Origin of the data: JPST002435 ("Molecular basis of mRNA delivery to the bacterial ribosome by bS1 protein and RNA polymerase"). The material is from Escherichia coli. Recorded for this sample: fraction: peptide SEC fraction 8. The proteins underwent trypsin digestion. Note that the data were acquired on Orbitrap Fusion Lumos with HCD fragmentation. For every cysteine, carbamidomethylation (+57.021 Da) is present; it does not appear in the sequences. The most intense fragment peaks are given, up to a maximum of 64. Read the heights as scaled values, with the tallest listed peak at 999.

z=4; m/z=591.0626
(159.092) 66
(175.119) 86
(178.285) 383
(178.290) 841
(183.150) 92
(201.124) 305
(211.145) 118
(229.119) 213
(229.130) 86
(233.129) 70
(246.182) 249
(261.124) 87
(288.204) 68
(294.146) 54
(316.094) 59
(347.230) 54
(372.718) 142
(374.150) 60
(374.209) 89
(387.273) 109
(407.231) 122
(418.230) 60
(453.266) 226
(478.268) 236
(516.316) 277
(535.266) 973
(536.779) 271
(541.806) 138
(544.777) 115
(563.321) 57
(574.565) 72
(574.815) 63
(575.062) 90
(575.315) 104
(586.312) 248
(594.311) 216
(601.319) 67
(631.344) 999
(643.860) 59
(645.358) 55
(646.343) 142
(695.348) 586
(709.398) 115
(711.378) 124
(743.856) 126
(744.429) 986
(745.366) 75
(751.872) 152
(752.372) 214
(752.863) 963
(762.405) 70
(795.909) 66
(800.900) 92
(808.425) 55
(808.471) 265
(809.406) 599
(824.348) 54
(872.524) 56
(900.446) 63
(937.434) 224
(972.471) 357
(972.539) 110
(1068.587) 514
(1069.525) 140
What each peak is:
175.119 → y1
288.204 → y2
387.273 → y3
516.316 → y4
631.344 → y5
744.429 → y6
372.718 → y6²⁺
972.539 → y8
536.779 → b9²⁺
586.312 → b10²⁺
695.348 → b11²⁺
752.863 → b12²⁺
809.406 → b13²⁺
743.856 → b12-H2O²⁺
201.124 → int(VE-CO)
229.119 → int(VE)
159.092 → W immonium
Best hit: KMVEREEAVVW[Dioxidation]DILDEVIR
Est. probability: 0.90
Modified residues: dioxidation on W11 | Monoisotopic mass: 2360.2046 Da | Error: +7.1 ppm | Intensity explained: 44% | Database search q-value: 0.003 | Protein match: DNA-directed RNA polymerase subunit beta' (rpoC, P0A8T8) | Location: 399-417 | Neutral mass: 2360.221 Da | Stretches of unproven order: K1-V9